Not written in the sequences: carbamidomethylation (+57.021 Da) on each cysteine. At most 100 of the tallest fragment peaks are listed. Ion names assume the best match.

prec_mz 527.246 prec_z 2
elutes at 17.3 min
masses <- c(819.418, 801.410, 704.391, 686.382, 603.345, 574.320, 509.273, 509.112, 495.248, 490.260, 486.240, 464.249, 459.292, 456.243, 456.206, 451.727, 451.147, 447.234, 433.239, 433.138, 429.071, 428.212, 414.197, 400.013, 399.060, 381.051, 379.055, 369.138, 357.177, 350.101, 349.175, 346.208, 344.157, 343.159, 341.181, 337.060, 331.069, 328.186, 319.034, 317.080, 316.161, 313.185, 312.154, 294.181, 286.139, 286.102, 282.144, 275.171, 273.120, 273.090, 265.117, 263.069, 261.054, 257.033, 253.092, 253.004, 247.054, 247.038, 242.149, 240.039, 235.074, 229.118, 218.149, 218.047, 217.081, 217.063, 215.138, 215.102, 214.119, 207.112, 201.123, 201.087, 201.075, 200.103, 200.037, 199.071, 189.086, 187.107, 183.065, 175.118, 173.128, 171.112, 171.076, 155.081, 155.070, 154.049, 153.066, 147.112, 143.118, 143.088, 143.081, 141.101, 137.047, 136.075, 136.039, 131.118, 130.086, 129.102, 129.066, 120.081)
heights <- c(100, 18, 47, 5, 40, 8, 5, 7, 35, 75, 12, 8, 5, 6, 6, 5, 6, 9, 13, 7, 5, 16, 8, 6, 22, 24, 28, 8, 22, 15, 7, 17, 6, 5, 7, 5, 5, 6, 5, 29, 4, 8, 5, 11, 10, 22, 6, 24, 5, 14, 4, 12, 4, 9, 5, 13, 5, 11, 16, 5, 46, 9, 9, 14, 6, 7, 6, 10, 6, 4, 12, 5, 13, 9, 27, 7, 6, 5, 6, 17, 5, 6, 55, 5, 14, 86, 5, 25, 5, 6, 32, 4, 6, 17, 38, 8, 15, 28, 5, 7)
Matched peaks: 819.418 [y9], 490.260 [y6], 171.076 [b2-CH4SO], 704.391 [y8], 235.074 [b2], 603.345 [y7], 495.248 [parent-CH4SO^2], 129.102 [y1-H2O], 147.112 [y1], 275.171 [y3], 286.102 [b3-CH4SO], 801.410 [y9-H2O], 346.208 [y4], 350.101 [b3], 130.086 [y1-NH3], 433.239 [y5], 201.123 [y2-NH3], 218.149 [y2], 200.103 [int. AGA], 217.063 [b2-H2O], 433.138 [b4-H2O], 451.147 [b4], 273.120 [int. GSAG], 686.382 [y8-H2O]
Proposed peptide: SM(+15.99)DTLGSAGAK
How sure: near certain
Modifications: oxidation on M2
Chemical formula: C41H72N12O18S
Calculated monoisotopic mass: 1052.4808 Da
Cleavages seen: 9 of 10
Protein match: Acyl-CoA dehydrogenase family member 11 (ACAD11, Q709F0)
Protein positions: 694-704
Measured neutral mass: 1052.477 Da
Specificity: one end was not made by the enzyme
Residues the ladder does not order: S1-M2

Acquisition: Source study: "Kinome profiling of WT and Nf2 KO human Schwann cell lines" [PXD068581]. Species: Homo sapiens. Experimental condition: strain: hTERT ipn02.3 2lambda Schwann cell line; material: cultured Schwann cells; genotype: NF2 knockout; clone: NF2 knockout clone 3; medium: DMEM with 10% fetal bovine serum; extract: multiplexed kinase inhibitor bead (MIB) enrichment. Digestion of the proteins employed trypsin. Precursors were fragmented using HCD; instrument: Q Exactive HF.